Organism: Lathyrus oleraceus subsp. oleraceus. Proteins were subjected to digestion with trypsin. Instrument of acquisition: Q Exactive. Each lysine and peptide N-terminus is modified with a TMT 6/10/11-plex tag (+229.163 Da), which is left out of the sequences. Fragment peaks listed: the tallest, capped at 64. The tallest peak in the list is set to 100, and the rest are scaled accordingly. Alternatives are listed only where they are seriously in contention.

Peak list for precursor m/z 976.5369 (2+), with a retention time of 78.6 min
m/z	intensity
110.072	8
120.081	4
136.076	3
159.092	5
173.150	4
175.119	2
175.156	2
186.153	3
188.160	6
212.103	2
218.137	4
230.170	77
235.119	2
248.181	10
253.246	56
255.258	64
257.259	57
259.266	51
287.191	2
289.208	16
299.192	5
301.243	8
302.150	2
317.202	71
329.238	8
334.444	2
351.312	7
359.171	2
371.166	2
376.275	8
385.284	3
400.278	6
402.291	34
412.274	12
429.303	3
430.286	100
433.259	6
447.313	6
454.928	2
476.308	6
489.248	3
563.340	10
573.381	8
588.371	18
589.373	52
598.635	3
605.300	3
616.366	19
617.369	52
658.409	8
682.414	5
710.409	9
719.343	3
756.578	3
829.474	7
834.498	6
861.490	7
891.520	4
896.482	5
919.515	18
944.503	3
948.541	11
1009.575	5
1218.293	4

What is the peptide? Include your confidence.
VFSFWLNGNPNAK (0.90)

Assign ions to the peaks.
120.081 = F immonium, 159.092 = W immonium, 230.170 = whole tag, 301.243 = a1, 329.238 = b1, 376.275 = y1, 429.303 = y2-H2O, 430.286 = y2-NH3, 447.313 = y2, 476.308 = b2, 563.340 = b3, 658.409 = y4, 682.414 = a4, 710.409 = b4, 829.474 = y6, 896.482 = b5, 1009.575 = b6

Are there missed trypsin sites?
None present.

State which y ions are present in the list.
y1, y2, y4 and y6.